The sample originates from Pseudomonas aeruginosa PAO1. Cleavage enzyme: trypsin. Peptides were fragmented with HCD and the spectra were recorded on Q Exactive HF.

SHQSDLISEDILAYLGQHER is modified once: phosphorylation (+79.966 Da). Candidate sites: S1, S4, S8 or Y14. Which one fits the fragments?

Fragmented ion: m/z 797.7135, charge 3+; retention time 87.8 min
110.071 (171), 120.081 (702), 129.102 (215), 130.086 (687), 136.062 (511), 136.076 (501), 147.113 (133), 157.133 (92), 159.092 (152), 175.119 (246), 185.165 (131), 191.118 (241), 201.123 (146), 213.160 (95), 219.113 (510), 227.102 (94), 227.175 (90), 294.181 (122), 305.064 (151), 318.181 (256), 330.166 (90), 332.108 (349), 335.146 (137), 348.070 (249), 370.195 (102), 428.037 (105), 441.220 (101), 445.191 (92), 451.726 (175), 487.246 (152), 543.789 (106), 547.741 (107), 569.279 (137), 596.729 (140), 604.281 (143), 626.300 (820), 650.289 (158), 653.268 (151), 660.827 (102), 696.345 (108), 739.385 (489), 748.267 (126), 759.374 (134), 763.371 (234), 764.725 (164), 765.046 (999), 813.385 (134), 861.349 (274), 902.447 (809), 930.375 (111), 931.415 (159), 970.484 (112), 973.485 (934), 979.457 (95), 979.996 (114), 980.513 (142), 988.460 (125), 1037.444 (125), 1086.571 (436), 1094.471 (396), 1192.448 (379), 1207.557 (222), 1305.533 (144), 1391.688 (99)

Placement on S1 fits b2 at 305.064 and y17++ at 979.996; placement on S4 does not. Fits S1, not S8: b2 at 305.064, b6 at 748.267 and b7 at 861.349. The assignment to S1 agrees with y7 at 902.447, y8 at 973.485 and y9 at 1086.571, while the assignment to Y14 does not. The modification is on S1: S(ph)HQSDLISEDILAYLGQHER.

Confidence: fairly high
Assignments:
m/z 110.071: Imm-H
m/z 136.076: Imm-Y
m/z 175.119: y1
m/z 201.123: int(IS)
m/z 227.175: int(LI)
m/z 305.064: b2
m/z 330.166: int(ISE)
m/z 332.108: int(SED)
m/z 335.146: b3-H3PO4
m/z 370.195: y6++
m/z 441.220: y3
m/z 445.191: int(ISED)
m/z 451.726: y7++
m/z 487.246: y8++
m/z 543.789: y9++
m/z 547.741: b10-H3PO4++
m/z 569.279: y4
m/z 596.729: b10++
m/z 604.281: b11-H3PO4++
m/z 626.300: y5
m/z 650.289: b6-H3PO4
m/z 653.268: b11++
m/z 660.827: b12-H3PO4++
m/z 696.345: b13-H3PO4++
m/z 739.385: y6
m/z 748.267: b6
m/z 763.371: b7-H3PO4
m/z 765.046: precursor-H3PO4+++
m/z 861.349: b7
m/z 902.447: y7
m/z 930.375: b8-H2O
m/z 973.485: y8
m/z 979.996: y17++
m/z 1086.571: y9
m/z 1094.471: b10-H3PO4
m/z 1192.448: b10
m/z 1207.557: b11-H3PO4
m/z 1305.533: b11
m/z 1391.688: b13-H3PO4